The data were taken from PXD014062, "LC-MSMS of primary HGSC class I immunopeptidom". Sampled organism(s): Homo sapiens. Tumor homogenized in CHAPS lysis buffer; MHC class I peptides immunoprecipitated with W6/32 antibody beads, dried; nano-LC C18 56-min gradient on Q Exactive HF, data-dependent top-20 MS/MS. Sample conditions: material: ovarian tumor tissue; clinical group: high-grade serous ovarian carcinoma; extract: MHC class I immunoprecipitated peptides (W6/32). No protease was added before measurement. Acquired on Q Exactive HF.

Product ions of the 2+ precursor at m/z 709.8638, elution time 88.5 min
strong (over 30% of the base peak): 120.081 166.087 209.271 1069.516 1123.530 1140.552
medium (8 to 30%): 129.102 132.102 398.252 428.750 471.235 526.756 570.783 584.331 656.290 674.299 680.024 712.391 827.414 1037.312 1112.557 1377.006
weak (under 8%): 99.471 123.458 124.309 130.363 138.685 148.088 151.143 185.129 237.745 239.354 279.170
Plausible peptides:
  RQIWQDNQALF, very high
Molecular formula: C64H95N19O18
Precursor mass error: +2.0 ppm
Matched intensity: 70%
Bonds covered: 8 of 10
Order not shown by the fragments: R1-I3
Peak identities: 1140.55 -> b9; 1069.52 -> b8; 120.08 -> imm F; 1123.53 -> b9-NH3; 166.09 -> y1; 584.33 -> b4; 570.78 -> b9 2+; 712.39 -> b5; 827.41 -> b6; 398.25 -> b3; 1112.56 -> a9; 471.24 -> b7 2+; 526.76 -> b8-NH3 2+; 279.17 -> y2; 185.13 -> int. AL